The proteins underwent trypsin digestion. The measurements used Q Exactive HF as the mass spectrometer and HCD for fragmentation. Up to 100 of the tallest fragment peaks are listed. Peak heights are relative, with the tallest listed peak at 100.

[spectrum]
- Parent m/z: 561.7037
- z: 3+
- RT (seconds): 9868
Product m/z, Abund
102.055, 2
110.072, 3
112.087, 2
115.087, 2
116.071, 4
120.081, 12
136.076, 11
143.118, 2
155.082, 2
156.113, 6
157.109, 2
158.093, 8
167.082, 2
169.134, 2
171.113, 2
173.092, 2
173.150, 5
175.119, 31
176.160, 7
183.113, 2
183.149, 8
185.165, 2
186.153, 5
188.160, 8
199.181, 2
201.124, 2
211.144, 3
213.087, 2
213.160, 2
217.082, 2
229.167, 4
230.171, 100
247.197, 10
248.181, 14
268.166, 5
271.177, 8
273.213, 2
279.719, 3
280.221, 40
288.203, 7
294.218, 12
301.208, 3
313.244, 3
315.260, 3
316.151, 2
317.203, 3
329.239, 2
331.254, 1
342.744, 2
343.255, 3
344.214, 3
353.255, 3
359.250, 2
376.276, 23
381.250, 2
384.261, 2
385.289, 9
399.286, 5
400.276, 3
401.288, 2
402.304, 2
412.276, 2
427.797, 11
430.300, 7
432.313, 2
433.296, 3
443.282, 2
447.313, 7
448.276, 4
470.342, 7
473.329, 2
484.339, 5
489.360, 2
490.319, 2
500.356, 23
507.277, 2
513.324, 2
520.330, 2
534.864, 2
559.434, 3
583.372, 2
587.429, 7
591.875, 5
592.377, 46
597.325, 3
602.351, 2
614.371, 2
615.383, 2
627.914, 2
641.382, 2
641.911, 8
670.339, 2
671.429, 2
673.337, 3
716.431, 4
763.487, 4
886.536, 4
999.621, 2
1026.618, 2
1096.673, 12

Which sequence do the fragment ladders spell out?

With a charge of 3+, the precursor at m/z 561.7037 amounts to 1682.089 Da as a neutral molecule.

With water plus a proton (19.018) as the starting point, the y ladder from the C-terminus reads:
y1 175.119: +156.101 = R
y2 288.203: +113.084 = L/I
y3 401.288: +113.085 = L/I
y4 500.356: +99.068 = V
y5 615.383: +115.027 = D
y6 716.431: +101.048 = T
y8 886.536: +170.105 = a gap, perhaps A + V, or G + L/I
y9 999.621: +113.085 = L/I
y10 1096.673: +97.052 = P
From the final y ion to the full peptide (MH+): 586.42 = K(+229.16) with the terminal +229.16

Result: (tmt)-K(tmt)PL<gap 170.105>TDVLLR, incomplete where a mass is shown. Any L could be I.

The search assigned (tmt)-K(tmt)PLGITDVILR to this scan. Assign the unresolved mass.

- GI: calculated 170.106, observed 170.105
Calculated mass 1682.086 Da; observed 1682.089 Da.

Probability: 99%
What each peak is:
| m/z | ion |
|---|---|
| 175.119 | y(1) |
| 288.203 | y(2) |
| 401.288 | y(3) |
| 500.356 | y(4) |
| 615.383 | y(5) |
| 716.431 | y(6) |
| 886.536 | y(8) |
| 999.621 | y(9) |
| 1096.673 | y(10) |
| 587.429 | b(1) |
| 294.218 | b(1)++ |
| 342.744 | b(2)++ |
| 399.286 | b(3)++ |
| 427.797 | b(4)++ |
| 484.339 | b(5)++ |
| 534.864 | b(6)++ |
| 592.377 | b(7)++ |
| 641.911 | b(8)++ |
| 157.109 | y(1)-H2O |
| 158.093 | y(1)-NH3 |
| 271.177 | y(2)-NH3 |
| 384.261 | y(3)-NH3 |
| 583.372 | b(7)-H2O++ |
| 559.434 | a(1) |
| 268.166 | int(PLG) |
| 316.151 | int(TDV) |
| 381.250 | int(PLGI) |
| 597.325 | int(PLGITD) |
| 112.087 | imm(R-NH3) |
| 230.171 | whole tag |